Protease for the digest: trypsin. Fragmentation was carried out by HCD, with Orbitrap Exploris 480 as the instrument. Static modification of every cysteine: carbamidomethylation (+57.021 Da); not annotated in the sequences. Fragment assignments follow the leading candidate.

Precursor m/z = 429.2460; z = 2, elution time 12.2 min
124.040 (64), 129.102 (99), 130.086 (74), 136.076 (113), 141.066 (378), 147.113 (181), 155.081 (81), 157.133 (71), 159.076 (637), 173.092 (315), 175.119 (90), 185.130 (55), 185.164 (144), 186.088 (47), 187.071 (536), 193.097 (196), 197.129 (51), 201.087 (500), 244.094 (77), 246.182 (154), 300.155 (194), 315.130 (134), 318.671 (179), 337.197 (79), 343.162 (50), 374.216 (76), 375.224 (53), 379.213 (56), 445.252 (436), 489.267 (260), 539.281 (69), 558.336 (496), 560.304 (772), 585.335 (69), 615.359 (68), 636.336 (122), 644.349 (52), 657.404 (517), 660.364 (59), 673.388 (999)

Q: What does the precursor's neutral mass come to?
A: Subtract 1.00728 from the m/z and multiply the result by 2: 856.477 Da.

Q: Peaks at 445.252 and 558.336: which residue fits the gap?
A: That is a gap of 113.084, so it matches leucine or isoleucine (L/I) (residue mass 113.084).

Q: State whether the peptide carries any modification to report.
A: No, there is none to report.

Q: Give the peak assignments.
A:
* 175.119 = y1 +R
* 374.216 = y3 +QA
* 445.252 = y4 +A
* 558.336 = y5 +I
* 657.404 = y6 +V
* 201.087 = b2 +AE
* 300.155 = b3 +V
* 173.092 = a2

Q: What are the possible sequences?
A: AEVIAQAR, 99%

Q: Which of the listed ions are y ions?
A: y1, y3, y4, y5 and y6.

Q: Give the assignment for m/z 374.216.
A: The ion y3 accounts for m/z 374.216: the last 3 residues (QAR), charge 1+.

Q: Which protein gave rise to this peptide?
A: Dihydropyrimidinase-related protein 2 (Dpysl2, O08553), residues 261 to 268.